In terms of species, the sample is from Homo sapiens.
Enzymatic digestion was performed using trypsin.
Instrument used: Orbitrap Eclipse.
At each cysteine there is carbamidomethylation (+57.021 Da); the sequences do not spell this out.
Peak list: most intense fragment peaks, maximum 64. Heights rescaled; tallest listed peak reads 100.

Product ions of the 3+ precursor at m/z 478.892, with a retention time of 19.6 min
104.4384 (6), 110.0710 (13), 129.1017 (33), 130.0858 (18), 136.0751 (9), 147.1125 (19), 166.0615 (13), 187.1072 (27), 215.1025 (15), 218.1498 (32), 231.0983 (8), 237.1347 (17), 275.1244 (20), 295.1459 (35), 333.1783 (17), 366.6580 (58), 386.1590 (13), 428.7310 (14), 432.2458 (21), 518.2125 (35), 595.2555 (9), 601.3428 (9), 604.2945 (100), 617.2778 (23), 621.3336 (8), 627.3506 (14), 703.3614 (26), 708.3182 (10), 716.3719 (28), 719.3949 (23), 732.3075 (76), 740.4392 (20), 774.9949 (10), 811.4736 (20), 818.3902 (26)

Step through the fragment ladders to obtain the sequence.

Charge 3+ and m/z 478.892 put the neutral mass of the precursor at 1433.654 Da.

The y ladder begins at 19.018 (water plus a proton) and is read from the C-terminus:
y1 147.1125: +128.0947 = K
y2 218.1498: +71.0373 = A
y3 333.1783: +115.0285 = D
y4 432.2458: +99.0675 = V
y6 604.2945: +172.0487 = perhaps D + G (order unknown)
y7 703.3614: +99.0669 = V
y8 818.3902: +115.0288 = D
Delta (MH+ - last y): 616.27 = residues not identified by this step

From a start of one proton (1.007), the b ions read from the N-terminal end:
b2 275.1244: +274.1171 = maybe H + H
b(n) 518.2125: +243.0881 = perhaps D + Q, or E + N, or G + W (order unknown)
b(n) 617.2778: +99.0653 = V
b(n) 732.3075: +115.0297 = D

Together the steps give [274.1171][243.0881]VDV[172.0487]VDAK, with each open stretch written as its mass.

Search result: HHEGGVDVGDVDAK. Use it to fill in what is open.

HH accounts for the 274.1171 gap (calc. 274.118).
EGG accounts for the 243.0881 gap (calc. 243.086).
GD accounts for the 172.0487 gap (calc. 172.048).
Its calculated mass is 1433.654 Da, and the precursor gives 1433.654.

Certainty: 0.99
Ion assignments: 147.1125: y1 +K, 218.1498: y2 +A, 333.1783: y3 +D, 432.2458: y4 +V, 604.2945: y6 +GD, 703.3614: y7 +V, 818.3902: y8 +D, 275.1244: b2 +HH, 231.0983: b4++ +EG, 518.2125: b5 +G, 617.2778: b6 +V, 732.3075: b7 +D, 366.6580: b7++, 129.1017: y1-H2O, 130.0858: y1-NH3, 386.1590: b3-H2O, 187.1072: int VD-CO, 215.1025: int VD, 110.0710: H immonium